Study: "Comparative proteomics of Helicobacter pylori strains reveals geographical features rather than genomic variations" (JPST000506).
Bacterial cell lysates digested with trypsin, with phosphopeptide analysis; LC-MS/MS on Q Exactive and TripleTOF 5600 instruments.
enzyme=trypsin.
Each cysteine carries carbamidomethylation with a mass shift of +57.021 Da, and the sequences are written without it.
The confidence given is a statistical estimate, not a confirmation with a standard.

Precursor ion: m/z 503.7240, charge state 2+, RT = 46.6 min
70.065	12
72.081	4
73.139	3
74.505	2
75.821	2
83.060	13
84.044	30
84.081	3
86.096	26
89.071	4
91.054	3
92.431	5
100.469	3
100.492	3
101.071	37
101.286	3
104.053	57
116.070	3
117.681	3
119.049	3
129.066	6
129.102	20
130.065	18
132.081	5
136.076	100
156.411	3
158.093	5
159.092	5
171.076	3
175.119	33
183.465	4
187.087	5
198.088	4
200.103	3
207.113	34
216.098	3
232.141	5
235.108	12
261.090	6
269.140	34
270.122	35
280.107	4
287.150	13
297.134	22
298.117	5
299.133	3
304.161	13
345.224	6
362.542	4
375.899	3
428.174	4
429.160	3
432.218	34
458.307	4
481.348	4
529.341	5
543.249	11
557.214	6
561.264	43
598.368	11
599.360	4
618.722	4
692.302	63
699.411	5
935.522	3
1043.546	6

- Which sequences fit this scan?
  QWMEQER
Confidence in the match: 99%

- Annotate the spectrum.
  * 84.044 = Imm-E-H2O
* 101.071 = a1
* 104.053 = Imm-M
* 158.093 = y1-NH3
* 159.092 = Imm-W
* 175.119 = y1
* 261.090 = int(ME)
* 287.150 = a2
* 297.134 = b2-H2O
* 298.117 = b2-NH3
* 304.161 = y2
* 428.174 = b3-H2O
* 429.160 = b3-NH3
* 432.218 = y3
* 543.249 = y4-H2O
* 557.214 = b4-H2O
* 561.264 = y4
* 692.302 = y5

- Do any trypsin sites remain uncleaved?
  There are none.

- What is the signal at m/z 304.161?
  Assignment for m/z 304.161: y2, i.e. the last 2 residues (ER), charge 1+.

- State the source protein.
  Hydantoinase B/oxoprolinase family protein (HG562_03450, A0AAE7TSL7, Helicobacter pylori), residues 684 to 690; number of other genes with the same peptide: 18.

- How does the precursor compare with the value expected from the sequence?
  -0.4 ppm, based on a calculated m/z of 503.7242.